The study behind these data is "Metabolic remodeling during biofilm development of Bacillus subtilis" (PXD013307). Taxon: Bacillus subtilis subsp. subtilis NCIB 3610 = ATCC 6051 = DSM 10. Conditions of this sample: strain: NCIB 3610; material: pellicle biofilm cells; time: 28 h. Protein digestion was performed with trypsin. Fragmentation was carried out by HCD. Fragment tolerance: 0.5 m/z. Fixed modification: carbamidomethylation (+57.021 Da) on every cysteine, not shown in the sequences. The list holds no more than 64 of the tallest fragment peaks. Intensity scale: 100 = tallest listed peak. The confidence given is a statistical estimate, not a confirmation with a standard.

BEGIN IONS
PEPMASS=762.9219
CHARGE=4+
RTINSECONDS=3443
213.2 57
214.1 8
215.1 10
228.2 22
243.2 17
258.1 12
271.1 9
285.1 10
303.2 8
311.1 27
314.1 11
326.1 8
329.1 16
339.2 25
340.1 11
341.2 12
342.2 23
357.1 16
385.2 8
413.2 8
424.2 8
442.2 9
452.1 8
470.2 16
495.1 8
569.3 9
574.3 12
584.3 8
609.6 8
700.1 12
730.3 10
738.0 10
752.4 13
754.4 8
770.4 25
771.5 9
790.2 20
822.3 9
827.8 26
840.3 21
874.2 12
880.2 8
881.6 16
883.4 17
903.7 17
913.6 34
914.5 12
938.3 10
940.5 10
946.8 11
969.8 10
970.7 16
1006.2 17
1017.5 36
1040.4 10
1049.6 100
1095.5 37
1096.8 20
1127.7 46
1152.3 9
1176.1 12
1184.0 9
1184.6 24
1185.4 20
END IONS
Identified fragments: {"y20^2": 1049.6, "b2": 213.2, "y11": 1095.5, "b20-17^2 or b20-18^2": 1017.5, "y17^2 or b18^2": 913.6, "y8": 770.4, "y23^2": 1184.6, "b3": 342.2, "y2-18": 228.2, "y16^2": 840.3, "y9": 883.4, "b5": 470.2, "y6": 574.3, "a3": 314.1, "y3-18 or b6^2": 285.1, "y14^2": 738.0, "y18^2": 969.8, "y8 13C": 771.5, "y9^2 or a5": 442.2, "b6": 569.3, "b4": 413.2, "y3": 303.2, "b5-18": 452.1}
Rank 1: VLEAGVLNGVSAIFGM[Oxidation]HNKPDLPVGTIGVK (prob. 0.99)
Modifications: oxidation on M16; Elemental formula: C137H226N36O40S; Mass error: +3.5 ppm; Share of listed intensity explained: 48%; Backbone bonds with an ion: 15 of 29; From protein: N-acetylcysteine deacetylase (scmP, P54955); Position in protein: 142-171; Species: Bacillus subtilis; Neutral mass: 3047.658 Da